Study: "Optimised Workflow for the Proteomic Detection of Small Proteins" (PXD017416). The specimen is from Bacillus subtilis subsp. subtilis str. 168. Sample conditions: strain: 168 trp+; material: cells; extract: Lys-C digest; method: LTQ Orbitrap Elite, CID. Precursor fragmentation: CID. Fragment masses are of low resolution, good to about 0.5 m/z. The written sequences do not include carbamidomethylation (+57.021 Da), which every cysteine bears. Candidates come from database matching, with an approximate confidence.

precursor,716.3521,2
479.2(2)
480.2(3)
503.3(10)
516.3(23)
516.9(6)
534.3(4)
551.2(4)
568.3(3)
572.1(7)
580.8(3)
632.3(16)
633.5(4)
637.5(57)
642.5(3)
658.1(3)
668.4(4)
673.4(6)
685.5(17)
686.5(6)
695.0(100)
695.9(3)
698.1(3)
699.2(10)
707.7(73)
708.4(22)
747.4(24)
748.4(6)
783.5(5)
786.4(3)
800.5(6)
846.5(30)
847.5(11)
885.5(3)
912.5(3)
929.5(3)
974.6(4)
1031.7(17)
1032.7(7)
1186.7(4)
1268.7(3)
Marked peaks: 503.3 y(4), 632.3 y(5) +E, 747.4 y(6) +D, 846.5 y(7) +V, 974.6 y(8) +K, 1031.7 y(9) +G, 516.3 y(9)++, 580.8 y(10)++ +E, 637.5 y(11)++ +L, 685.5 b(6), 800.5 b(7) +D, 929.5 b(8) +E, 568.3 b(5)-H2O, 668.4 b(6)-NH3, 783.5 b(7)-NH3, 912.5 b(8)-NH3, 1268.7 b(11)-NH3, 707.7 precursor-H2O++, 633.5 y(5) 13C, 686.5 b(6) 13C, 748.4 y(6) 13C, 847.5 y(7) 13C, 1032.7 y(9) 13C
Top candidate: [+43.0058]-DLEGKVDEEQVK, probable
Calculated monoisotopic mass: 1430.6889 Da | Precursor error: +0.5 ppm | Share of listed intensity explained: 64% | From protein: Chaperone protein DnaK (dnaK, P17820) | Taxon: Bacillus subtilis